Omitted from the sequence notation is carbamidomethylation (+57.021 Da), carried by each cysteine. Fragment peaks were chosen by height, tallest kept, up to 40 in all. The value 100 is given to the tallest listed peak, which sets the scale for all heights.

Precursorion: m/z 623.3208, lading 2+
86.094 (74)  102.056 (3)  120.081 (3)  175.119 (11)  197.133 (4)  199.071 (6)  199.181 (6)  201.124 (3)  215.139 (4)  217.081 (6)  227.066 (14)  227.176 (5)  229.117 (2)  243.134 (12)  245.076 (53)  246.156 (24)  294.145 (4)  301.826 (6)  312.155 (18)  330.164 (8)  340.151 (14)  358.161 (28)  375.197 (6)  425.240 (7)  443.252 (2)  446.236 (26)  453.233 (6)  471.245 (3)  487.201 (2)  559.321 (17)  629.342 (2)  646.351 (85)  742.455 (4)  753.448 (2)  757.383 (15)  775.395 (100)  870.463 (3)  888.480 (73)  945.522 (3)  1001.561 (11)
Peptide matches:
* EDILESIAEAR (confidence 0.99)
Calculated mass: 1244.6248 Da
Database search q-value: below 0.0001
Source protein: Exonuclease domain-containing protein (SMACR_04220, A0A8S8ZS79)
Taxon: Sordaria macrospora
Neutral mass: 1244.627 Da
Residues whose order the peaks leave open: E1-D2
Matched peaks:
m/z 102.056: a1
m/z 175.119: y1
m/z 199.181: internal IL-CO
m/z 201.124: internal SI
m/z 215.139: internal LE-CO
m/z 217.081: a2
m/z 227.066: b2-H2O
m/z 227.176: internal IL
m/z 229.117: internal DI
m/z 243.134: internal LE
m/z 245.076: b2
m/z 246.156: y2
m/z 330.164: a3
m/z 340.151: b3-H2O
m/z 358.161: b3
m/z 375.197: y3
m/z 443.252: a4
m/z 446.236: y4
m/z 453.233: b4-H2O
m/z 471.245: b4
m/z 559.321: y5
m/z 646.351: y6
m/z 757.383: y7-H2O
m/z 775.395: y7
m/z 870.463: y8-H2O
m/z 888.480: y8
m/z 1001.561: y9

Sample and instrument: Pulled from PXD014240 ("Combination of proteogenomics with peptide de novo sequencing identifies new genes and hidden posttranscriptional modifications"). Organism: Sordaria macrospora. The protease used was trypsin.